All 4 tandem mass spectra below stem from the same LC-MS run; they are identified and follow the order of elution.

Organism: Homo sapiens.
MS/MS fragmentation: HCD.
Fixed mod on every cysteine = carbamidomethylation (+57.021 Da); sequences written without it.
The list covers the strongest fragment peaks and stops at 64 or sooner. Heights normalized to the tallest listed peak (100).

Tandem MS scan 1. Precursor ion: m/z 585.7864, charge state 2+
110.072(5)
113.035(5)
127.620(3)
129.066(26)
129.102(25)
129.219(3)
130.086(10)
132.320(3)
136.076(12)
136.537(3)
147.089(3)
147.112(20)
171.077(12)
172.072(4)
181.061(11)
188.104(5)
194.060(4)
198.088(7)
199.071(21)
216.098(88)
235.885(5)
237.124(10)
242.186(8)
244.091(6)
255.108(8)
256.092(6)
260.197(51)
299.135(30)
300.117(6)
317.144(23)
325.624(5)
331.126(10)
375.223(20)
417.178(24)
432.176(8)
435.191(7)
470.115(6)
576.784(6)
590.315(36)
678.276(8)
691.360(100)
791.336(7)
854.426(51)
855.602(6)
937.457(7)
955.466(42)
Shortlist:
* TNTYTSQDLK: very strong, 99%
Modifications: none | Share of listed intensity explained: 76%
Fragment assignments:
147.112	y1 +K
260.197	y2 +L
375.223	y3 +D
590.315	y5 +SQ
691.360	y6 +T
854.426	y7 +Y
955.466	y8 +T
216.098	b2 +TN
317.144	b3 +T
129.102	y1-H2O
130.086	y1-NH3
242.186	y2-H2O
937.457	y8-H2O
198.088	b2-H2O
199.071	b2-NH3
299.135	b3-H2O
300.117	b3-NH3
188.104	a2
576.784	prec-H2O 2+
244.091	int. QD
331.126	int. SQD
136.076	Y immonium

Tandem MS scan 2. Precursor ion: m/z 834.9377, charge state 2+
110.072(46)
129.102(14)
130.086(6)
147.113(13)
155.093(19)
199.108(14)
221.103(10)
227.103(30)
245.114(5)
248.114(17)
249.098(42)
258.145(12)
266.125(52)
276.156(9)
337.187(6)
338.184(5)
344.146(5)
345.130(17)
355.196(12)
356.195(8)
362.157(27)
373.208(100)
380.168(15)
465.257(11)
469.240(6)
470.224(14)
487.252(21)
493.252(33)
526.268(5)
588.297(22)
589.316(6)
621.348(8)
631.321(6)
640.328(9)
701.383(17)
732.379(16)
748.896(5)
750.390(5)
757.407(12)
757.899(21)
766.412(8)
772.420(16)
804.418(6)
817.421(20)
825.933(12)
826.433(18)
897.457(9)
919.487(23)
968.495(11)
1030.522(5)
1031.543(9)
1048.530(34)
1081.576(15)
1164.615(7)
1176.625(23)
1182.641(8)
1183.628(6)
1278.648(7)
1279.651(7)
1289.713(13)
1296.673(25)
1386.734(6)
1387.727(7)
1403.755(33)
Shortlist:
* HQNLKEFALTNPEK: very strong, 99%
Modifications: none | Share of listed intensity explained: 86%
Fragment assignments:
147.113	y1 +K
276.156	y2 +E
373.208	y3 +P
487.252	y4 +N
588.297	y5 +T
701.383	y6 +L
772.420	y7 +A
919.487	y8 +F
1048.530	y9 +E
1176.625	y10 +K
1289.713	y11 +L
1403.755	y12 +N
766.412	y13 2+ +Q
266.125	b2 +HQ
380.168	b3 +N
493.252	b4 +L
621.348	b5 +K
750.390	b6 +E
897.457	b7 +F
968.495	b8 +A
1081.576	b9 +L
1296.673	b11 +TN
129.102	y1-H2O
130.086	y1-NH3
258.145	y2-H2O
355.196	y3-H2O
469.240	y4-H2O
470.224	y4-NH3
1030.522	y9-H2O
1386.734	y12-NH3
757.407	y13-H2O 2+
757.899	y13-NH3 2+
248.114	b2-H2O
249.098	b2-NH3
362.157	b3-H2O
732.379	b6-H2O
1164.615	b10-H2O
1279.651	b11-NH3
640.328	b11-NH3 2+
465.257	a4
825.933	prec-H2O 2+
826.433	prec-NH3 2+
199.108	int. PE-CO
227.103	int. PE
356.195	int. QNL
110.072	H immonium
1387.727	y12-NH3 isotope

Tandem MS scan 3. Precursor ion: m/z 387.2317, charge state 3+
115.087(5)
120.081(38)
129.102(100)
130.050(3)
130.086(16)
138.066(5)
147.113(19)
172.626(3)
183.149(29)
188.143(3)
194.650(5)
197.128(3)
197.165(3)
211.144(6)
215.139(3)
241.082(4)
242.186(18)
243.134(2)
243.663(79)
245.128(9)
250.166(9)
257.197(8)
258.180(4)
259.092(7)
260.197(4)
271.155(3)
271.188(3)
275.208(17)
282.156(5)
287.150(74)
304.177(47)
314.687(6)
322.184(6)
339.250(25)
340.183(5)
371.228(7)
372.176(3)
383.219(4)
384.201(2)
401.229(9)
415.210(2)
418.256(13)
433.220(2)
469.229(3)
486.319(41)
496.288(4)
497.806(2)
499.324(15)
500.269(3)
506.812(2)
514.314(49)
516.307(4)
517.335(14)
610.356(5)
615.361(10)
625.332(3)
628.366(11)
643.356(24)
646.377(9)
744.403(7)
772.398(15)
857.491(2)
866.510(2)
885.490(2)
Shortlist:
* FRPIEELKK: very strong, 99%
Modifications: none | Share of listed intensity explained: 78%
Fragment assignments:
147.113	y1 +K
275.208	y2 +K
194.650	y3 2+ +L
517.335	y4 +E
646.377	y5 +E
506.812	y8 2+ +RPI
304.177	b2 +FR
401.229	b3 +P
514.314	b4 +I
643.356	b5 +E
322.184	b5 2+
772.398	b6 +E
885.490	b7 +L
129.102	y1-H2O
130.086	y1-NH3
257.197	y2-H2O
258.180	y2-NH3
499.324	y4-H2O
250.166	y4-H2O 2+
628.366	y5-H2O
314.687	y5-H2O 2+
371.228	y6-H2O 2+
497.806	y8-H2O 2+
287.150	b2-NH3
383.219	b3-H2O
384.201	b3-NH3
486.319	a4
615.361	a5
744.403	a6
857.491	a7
183.149	int. PI-CO
211.144	int. PI
215.139	int. IE-CO
241.082	int. EE-H2O
242.186	int. LK
243.134	int. IE
259.092	int. EE
372.176	int. IEE
469.229	int. PIEE
496.288	int. RPIE
500.269	int. EELK
120.081	F immonium

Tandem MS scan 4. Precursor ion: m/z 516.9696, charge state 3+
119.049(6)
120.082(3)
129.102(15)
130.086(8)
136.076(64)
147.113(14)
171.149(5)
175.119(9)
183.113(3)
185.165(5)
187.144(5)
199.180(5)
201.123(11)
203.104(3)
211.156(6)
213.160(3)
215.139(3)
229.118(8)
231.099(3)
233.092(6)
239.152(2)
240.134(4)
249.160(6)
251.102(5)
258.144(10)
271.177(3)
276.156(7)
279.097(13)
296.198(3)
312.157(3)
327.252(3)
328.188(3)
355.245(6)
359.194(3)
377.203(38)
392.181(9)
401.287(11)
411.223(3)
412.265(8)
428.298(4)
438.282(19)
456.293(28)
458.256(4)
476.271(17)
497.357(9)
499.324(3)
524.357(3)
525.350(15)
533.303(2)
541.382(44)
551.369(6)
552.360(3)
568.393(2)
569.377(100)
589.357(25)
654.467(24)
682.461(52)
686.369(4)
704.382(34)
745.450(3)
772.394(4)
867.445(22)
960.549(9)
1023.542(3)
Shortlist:
* RVVTLLYDLVTEK: very strong, 99%
Modifications: none | Share of listed intensity explained: 83%
Fragment assignments:
147.113	y1 +K
276.156	y2 +E
377.203	y3 +T
476.271	y4 +V
589.357	y5 +L
704.382	y6 +D
867.445	y7 +Y
355.245	b3 +RVV
456.293	b4 +T
569.377	b5 +L
682.461	b6 +L
960.549	b8 +YD
129.102	y1-H2O
130.086	y1-NH3
258.144	y2-H2O
359.194	y3-H2O
686.369	y6-H2O
239.152	b2-NH3
438.282	b4-H2O
551.369	b5-H2O
327.252	a3
428.298	a4
541.382	a5
654.467	a6
183.113	int. VT-H2O
185.165	int. LV-CO
187.144	int. TL-CO
201.123	int. VT
203.104	int. TE-CO
213.160	int. LV
215.139	int. TL
229.118	int. DL
231.099	int. TE
251.102	int. YD-CO
279.097	int. YD
328.188	int. DLV
392.181	int. LYD
136.076	Y immonium